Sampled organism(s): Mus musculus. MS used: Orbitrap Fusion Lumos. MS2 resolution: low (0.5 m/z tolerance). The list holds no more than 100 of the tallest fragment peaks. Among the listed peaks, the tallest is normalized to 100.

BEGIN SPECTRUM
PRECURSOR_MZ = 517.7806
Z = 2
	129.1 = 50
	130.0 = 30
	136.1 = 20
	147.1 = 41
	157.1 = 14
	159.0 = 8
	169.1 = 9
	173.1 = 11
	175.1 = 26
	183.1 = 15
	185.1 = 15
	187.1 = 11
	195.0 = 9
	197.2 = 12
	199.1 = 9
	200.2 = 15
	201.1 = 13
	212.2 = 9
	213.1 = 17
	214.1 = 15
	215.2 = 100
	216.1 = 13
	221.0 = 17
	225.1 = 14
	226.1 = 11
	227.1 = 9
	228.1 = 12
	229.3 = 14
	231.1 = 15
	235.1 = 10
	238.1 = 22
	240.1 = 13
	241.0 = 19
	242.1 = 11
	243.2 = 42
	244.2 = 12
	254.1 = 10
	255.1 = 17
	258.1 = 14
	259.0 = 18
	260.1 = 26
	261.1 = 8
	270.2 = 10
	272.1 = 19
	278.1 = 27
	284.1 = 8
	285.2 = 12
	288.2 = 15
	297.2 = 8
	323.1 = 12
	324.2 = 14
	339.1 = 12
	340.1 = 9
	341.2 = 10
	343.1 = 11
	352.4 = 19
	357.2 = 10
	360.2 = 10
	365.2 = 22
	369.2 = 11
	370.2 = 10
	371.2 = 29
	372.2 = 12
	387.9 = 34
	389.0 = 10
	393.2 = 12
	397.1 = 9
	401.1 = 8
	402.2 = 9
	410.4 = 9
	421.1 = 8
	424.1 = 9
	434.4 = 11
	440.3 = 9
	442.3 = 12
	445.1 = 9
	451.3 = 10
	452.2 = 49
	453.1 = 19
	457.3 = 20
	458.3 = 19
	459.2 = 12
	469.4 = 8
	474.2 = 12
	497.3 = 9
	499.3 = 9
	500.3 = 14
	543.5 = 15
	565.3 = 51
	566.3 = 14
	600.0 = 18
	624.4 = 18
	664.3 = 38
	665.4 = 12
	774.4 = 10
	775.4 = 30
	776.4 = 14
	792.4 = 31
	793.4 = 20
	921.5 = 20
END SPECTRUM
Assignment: LQEM[Oxidation]EKLK - favoured, 75%; else IEKM[Oxidation]VAAEK - outside chance, 15%
Explained peaks (first sequence): 147.1 y(1)+, 260.1 y(2)+, 664.3 y(5)+, 793.4 y(6)+, 921.5 y(7)+, 371.2 b(3)+, 775.4 b(6)+, 129.1 y(1)-H2O+, 225.1 b(2)-NH3+, 343.1 a(3)+, 500.3 y(4)-NH3+ or b(4)-H2O+, 665.4 y(5)+ M+1